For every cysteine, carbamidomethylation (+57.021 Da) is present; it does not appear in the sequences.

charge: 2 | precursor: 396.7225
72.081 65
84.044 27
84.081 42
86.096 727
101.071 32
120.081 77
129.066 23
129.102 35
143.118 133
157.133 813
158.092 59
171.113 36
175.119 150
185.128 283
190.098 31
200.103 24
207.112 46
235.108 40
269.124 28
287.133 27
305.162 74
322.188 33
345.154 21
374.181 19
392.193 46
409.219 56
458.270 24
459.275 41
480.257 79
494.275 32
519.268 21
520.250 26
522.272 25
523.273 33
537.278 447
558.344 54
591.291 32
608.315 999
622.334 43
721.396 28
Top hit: ALAGASFR - 99%
PTMs: none
Formula: C35H57N11O10
Theoretical neutral mass: 791.4290 Da
Precursor error: +1.8 ppm
Intensity explained: 86%
Source protein: FUSE-binding protein 2 / KH-type splicing regulatory protein (FUBP2, A0A125YI48)
Protein positions: 485-492
Taxon: Toxoplasma gondii
Measured neutral mass: 791.430 Da
Order taken from the database: none
What each peak is:
72.081 65 "unassigned"
84.044 27 "unassigned"
84.081 42 "unassigned"
86.096 727 "imm(L/I)"
101.071 32 "internal-AG-CO"
120.081 77 "imm(F)"
129.066 23 "internal-AG"
129.102 35 "unassigned"
143.118 133 "unassigned"
157.133 813 "a2"
158.092 59 "y1-NH3"
171.113 36 "unassigned"
175.119 150 "y1"
185.128 283 "b2"
190.098 31 "unassigned"
200.103 24 "internal-AGA"
207.112 46 "internal-SF-CO"
235.108 40 "internal-SF"
269.124 28 "unassigned"
287.133 27 "internal-AGAS"
305.162 74 "y2-NH3"
322.188 33 "y2"
345.154 21 "unassigned"
374.181 19 "unassigned"
392.193 46 "y3-NH3"
409.219 56 "y3"
458.270 24 "unassigned"
459.275 41 "unassigned"
480.257 79 "y4"
494.275 32 "unassigned"
519.268 21 "y5-H2O"
520.250 26 "y5-NH3"
522.272 25 "unassigned"
523.273 33 "unassigned"
537.278 447 "y5"
558.344 54 "unassigned"
591.291 32 "y6-NH3"
608.315 999 "y6"
622.334 43 "unassigned"
721.396 28 "y7"

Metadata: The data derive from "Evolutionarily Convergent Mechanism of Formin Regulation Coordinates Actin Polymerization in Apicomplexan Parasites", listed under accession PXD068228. The sample derives from Toxoplasma gondii ME49. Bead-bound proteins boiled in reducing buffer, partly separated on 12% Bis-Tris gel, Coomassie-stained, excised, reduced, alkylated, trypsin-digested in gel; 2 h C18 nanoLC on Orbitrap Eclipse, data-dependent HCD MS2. Experimental condition: strain: ME49; extract: in-gel tryptic digest. Digestion protease: trypsin. The mass spectrometer was Orbitrap Eclipse.